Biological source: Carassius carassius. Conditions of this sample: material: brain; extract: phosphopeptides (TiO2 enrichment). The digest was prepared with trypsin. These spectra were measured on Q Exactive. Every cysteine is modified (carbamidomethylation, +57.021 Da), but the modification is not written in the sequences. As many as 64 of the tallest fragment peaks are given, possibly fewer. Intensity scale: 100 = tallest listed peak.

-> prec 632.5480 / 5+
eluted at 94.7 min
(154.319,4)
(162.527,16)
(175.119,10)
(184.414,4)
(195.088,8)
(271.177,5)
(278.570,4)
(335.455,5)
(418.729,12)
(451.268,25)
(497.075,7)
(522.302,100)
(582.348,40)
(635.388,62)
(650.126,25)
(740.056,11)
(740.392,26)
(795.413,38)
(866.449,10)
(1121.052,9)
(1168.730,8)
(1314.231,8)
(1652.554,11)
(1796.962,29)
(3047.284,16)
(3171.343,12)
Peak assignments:
y1 +R: 175.119
y3 +YI: 451.268
y4 +A: 522.302
y5 +I: 635.388
y6 +C: 795.413
y7 +A: 866.449
b2 +GH: 195.088
y2-NH3: 271.177
Top hit: GHKPIHTILLNPHVHLIGEDAACIAYIR
Confidence in the match: high
Not ruled out: none close
PTMs: only the fixed ones; Calculated mass: 3157.6971 Da; Precursor error: +2.1 ppm; Bonds covered: 7 of 27; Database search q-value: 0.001; Stretches of unproven order: G1-H2, K3-A21, Y26-I27